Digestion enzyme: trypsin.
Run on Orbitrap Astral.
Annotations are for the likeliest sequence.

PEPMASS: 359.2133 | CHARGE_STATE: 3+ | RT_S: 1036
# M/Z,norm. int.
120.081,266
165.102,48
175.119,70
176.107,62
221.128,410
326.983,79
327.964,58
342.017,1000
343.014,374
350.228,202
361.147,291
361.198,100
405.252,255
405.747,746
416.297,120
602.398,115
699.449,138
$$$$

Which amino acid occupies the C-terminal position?
That is arginine (R).

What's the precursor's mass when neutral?
First m/z − 1.00728, then × 3: 1074.618 Da.

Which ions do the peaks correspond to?
175.119 (y1 +R), 416.297 (y3 +LK), 602.398 (y5 +SV), 699.449 (y6 +P), 350.228 (y6(2+)), 405.252 (y7-H2O(2+)), 405.747 (y7-NH3(2+)), 221.128 (a2), 120.081 (immonium F)

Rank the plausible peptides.
1. TFQPSVLKR (confidence 99%)

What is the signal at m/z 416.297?
m/z 416.297 corresponds to y3, i.e. the last 3 residues (LKR), charge 1+.

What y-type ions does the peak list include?
y1, y3, y5 and y6.

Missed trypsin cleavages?
Yes, 1; the enzyme did not cut after K8.

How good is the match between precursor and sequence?
Since the calculated m/z is 359.2135, the error works out to -0.5 ppm.